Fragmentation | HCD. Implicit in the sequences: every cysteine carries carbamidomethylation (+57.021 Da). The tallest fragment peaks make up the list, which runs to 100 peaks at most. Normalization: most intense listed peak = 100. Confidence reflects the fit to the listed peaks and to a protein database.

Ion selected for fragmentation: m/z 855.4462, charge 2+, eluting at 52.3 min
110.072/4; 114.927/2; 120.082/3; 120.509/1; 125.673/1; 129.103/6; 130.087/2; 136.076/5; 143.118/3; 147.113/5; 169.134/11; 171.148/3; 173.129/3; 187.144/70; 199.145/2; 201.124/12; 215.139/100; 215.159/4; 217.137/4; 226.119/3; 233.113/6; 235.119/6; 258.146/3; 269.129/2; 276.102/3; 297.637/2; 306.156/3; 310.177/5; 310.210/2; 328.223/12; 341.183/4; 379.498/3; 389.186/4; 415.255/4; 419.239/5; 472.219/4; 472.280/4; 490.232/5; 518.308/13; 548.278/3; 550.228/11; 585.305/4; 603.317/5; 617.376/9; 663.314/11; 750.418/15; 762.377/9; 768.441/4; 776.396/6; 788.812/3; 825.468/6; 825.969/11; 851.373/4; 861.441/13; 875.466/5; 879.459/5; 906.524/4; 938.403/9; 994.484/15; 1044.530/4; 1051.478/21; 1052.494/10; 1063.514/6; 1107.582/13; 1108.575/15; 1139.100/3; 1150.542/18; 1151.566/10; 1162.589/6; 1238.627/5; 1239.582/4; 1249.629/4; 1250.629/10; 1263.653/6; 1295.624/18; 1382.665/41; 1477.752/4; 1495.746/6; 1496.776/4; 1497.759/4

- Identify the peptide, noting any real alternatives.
  TLISGMIDEPHAIVVD (99%)

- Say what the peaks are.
  110.072 (immonium H), 171.148 (int(VV-CO)), 173.129 (int(IS-CO)), 187.144 (a2), 199.145 (int(VV)), 201.124 (int(IS)), 215.139 (b2), 233.113 (y2), 235.119 (int(PH)), 258.146 (int(ISG)), 276.102 (int(SGM)), 306.156 (int(PHA)), 310.210 (b3-H2O), 328.223 (b3), 389.186 (int(ISGM)), 415.255 (b4), 419.239 (int(PHAI)), 472.280 (b5), 518.308 (int(PHAIV)), 585.305 (b6-H2O), 603.317 (b6), 617.376 (int(PHAIVV)), 750.418 (y7), 861.441 (y8-H2O), 879.459 (y8), 994.484 (y9), 1107.582 (y10), 1295.624 (y12), 1382.665 (y13), 1495.746 (y14)

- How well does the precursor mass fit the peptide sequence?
  The theoretical value, m/z 855.4426, yields a relative error of +4.3 ppm.